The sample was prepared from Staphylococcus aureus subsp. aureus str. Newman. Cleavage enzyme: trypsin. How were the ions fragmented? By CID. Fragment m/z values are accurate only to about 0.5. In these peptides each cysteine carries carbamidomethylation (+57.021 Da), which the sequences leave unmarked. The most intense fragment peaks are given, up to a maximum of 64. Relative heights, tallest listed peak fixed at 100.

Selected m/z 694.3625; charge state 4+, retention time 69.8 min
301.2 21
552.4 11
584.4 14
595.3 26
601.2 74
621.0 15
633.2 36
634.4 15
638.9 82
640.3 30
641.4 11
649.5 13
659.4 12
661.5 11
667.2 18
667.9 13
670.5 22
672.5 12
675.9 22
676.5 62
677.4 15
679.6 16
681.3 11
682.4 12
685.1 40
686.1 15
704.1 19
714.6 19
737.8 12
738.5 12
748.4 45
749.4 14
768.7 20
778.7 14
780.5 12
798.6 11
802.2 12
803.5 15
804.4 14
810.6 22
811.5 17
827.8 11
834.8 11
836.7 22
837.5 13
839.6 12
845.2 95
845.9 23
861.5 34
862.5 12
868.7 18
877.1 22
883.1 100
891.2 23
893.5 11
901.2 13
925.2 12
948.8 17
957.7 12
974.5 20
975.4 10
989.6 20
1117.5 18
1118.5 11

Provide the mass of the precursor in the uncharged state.
2773.421 Da, where the mass equals 4 times (m/z − 1.00728).

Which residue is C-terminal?
Lysine (K)

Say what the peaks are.
b15^3 at 601.2; y11^2 at 621.0; y6 at 634.4; b16^3 at 638.9; b6 at 670.5; b17^3 at 676.5; y12^2 at 685.1; b12^2 at 704.1; y7 at 748.4; y7 iso1 at 749.4; b7-H2O at 780.5; b7 at 798.6; b14^2 at 836.7; y22^3 at 845.2; y8 at 861.5; y8 iso1 at 862.5; y15^2 at 868.7; y23^3 at 883.1; b15^2 at 901.2; y16^2 at 925.2; b16^2 at 957.7; y9 at 974.5; y9 iso1 at 975.4

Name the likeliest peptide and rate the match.
KIAELDKQIDHDQHELLNASELSK
Estimated confidence: high

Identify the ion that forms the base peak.
Identity of m/z 883.1: y23^3 - the last 23 residues (IAELDKQIDHDQHELLNASELSK), charge 3+.

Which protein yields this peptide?
Aminoacyltransferase FemB (femB, P0A0A8), residues 280 to 303 (other genes whose proteins hold it: 1).

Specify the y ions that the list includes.
y6, y7, y8, y9, y11, y12, y15, y16, y22 and y23.

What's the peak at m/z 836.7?
m/z 836.7, ion b14^2, the first 14 residues (KIAELDKQIDHDQH), charge 2+.